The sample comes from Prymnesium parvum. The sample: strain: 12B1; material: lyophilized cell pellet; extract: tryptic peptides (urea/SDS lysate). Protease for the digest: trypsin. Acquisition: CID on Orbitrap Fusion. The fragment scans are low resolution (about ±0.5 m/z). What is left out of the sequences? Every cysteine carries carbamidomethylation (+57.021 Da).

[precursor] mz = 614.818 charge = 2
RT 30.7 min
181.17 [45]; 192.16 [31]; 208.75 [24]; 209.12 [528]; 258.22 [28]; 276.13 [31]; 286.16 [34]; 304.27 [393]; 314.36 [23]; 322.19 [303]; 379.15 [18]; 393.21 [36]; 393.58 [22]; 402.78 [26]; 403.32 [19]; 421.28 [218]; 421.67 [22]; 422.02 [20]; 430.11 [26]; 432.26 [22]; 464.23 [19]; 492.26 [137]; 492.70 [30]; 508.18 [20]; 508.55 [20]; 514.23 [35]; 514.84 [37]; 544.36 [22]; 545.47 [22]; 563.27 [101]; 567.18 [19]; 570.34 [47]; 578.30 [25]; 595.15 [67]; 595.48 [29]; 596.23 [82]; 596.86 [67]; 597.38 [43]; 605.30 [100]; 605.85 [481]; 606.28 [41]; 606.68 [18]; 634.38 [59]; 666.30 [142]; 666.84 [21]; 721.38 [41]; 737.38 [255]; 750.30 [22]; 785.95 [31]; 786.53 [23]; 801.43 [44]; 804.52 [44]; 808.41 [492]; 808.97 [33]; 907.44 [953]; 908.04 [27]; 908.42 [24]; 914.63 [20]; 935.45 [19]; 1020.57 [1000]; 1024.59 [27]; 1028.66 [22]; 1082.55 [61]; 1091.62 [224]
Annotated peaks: y2 +EK (276.13), y4 +TM (508.18), y5 +S (595.15), y6 +A (666.30), y7 +A (737.38), y8 +A (808.41), y9 +V (907.44), y10 +I (1020.57), y11 +A (1091.62), b2 +HA (209.12), b3 +I (322.19), b4 +V (421.28), b5 +A (492.26), b6 +A (563.27), b7 +A (634.38), b8 +S (721.38), b11 +TME (1082.55), y2-H2O (258.22), y5-NH3 (578.30), b3-H2O (304.27), b4-H2O (403.32), b9-H2O (804.52), b10-H2O (935.45), a2 (181.17), a4 (393.21), p-H2O^2 (605.85)
Hits:
1) HAIVAAASTMEK	99%
Chemical formula: C52H89N15O17S
Theoretical neutral mass: 1227.6282 Da
Explained intensity: 83%
Cleavages seen: 10 of 11
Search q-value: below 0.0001
Protein match: Large ribosomal subunit protein uL18c (AB1Y20_009678, A0AB34K4W4)
Organism: Prymnesium parvum